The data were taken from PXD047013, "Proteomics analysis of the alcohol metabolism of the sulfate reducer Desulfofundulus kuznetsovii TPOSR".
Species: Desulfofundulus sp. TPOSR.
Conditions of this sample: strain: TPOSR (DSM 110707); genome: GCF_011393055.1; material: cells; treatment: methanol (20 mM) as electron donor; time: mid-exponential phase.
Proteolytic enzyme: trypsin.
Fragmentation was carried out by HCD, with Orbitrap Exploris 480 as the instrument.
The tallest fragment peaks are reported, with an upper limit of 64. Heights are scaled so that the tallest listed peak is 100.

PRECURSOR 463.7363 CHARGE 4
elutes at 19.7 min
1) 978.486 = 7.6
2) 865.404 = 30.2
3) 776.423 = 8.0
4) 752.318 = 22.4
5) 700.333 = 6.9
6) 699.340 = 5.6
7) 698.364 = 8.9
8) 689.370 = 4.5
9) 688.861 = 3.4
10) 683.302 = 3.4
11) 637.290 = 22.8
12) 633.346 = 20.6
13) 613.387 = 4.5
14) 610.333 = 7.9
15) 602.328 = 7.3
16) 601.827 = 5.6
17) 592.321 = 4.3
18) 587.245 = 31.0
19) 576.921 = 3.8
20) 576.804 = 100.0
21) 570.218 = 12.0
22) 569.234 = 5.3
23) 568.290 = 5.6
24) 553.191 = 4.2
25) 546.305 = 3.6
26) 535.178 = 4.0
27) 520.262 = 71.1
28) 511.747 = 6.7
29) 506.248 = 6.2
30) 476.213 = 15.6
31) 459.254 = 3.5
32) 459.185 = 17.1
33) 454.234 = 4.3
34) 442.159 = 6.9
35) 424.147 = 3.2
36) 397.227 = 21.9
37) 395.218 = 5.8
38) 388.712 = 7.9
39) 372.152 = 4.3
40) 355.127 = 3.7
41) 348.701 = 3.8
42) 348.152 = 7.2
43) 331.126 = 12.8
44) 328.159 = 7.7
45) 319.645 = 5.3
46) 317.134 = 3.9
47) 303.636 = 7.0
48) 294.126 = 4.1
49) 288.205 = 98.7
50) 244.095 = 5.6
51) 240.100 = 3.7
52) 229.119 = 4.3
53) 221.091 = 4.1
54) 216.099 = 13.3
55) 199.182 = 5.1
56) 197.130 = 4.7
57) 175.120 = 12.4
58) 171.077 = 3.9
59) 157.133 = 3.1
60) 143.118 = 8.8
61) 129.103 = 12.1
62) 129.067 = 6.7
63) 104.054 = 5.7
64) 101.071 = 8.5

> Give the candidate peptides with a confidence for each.
TNDQQILDMPHRDLR (very high)

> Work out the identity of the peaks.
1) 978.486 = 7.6 ?
2) 865.404 = 30.2 ?
3) 776.423 = 8.0 y6-17
4) 752.318 = 22.4 ?
5) 700.333 = 6.9 b6
6) 699.340 = 5.6 ?
7) 698.364 = 8.9 ?
8) 689.370 = 4.5 ?
9) 688.861 = 3.4 y11-17^2+
10) 683.302 = 3.4 b6-17
11) 637.290 = 22.8 ?
12) 633.346 = 20.6 y10^2+
13) 613.387 = 4.5 ?
14) 610.333 = 7.9 ?
15) 602.328 = 7.3 ?
16) 601.827 = 5.6 ?
17) 592.321 = 4.3 ?
18) 587.245 = 31.0 b5
19) 576.921 = 3.8 ?
20) 576.804 = 100.0 y9^2+
21) 570.218 = 12.0 b5-17
22) 569.234 = 5.3 b5-18
23) 568.290 = 5.6 y9-17^2+
24) 553.191 = 4.2 ?
25) 546.305 = 3.6 ?
26) 535.178 = 4.0 ?
27) 520.262 = 71.1 y8^2+
28) 511.747 = 6.7 y8-17^2+
29) 506.248 = 6.2 internal-PHRD
30) 476.213 = 15.6 ?
31) 459.254 = 3.5 ?
32) 459.185 = 17.1 b4
33) 454.234 = 4.3 y7-17^2+
34) 442.159 = 6.9 b4-17
35) 424.147 = 3.2 ?
36) 397.227 = 21.9 y6^2+
37) 395.218 = 5.8 ?
38) 388.712 = 7.9 y6-17^2+
39) 372.152 = 4.3 internal-DQQ
40) 355.127 = 3.7 ?
41) 348.701 = 3.8 y5^2+
42) 348.152 = 7.2 ?
43) 331.126 = 12.8 b3
44) 328.159 = 7.7 ?
45) 319.645 = 5.3 ?
46) 317.134 = 3.9 ?
47) 303.636 = 7.0 ?
48) 294.126 = 4.1 ?
49) 288.205 = 98.7 y2
50) 244.095 = 5.6 internal-DQ
51) 240.100 = 3.7 ?
52) 229.119 = 4.3 internal-LD
53) 221.091 = 4.1 ?
54) 216.099 = 13.3 b2
55) 199.182 = 5.1 ?
56) 197.130 = 4.7 ?
57) 175.120 = 12.4 y1
58) 171.077 = 3.9 ?
59) 157.133 = 3.1 ?
60) 143.118 = 8.8 ?
61) 129.103 = 12.1 ?
62) 129.067 = 6.7 ?
63) 104.054 = 5.7 imm. M
64) 101.071 = 8.5 imm. Q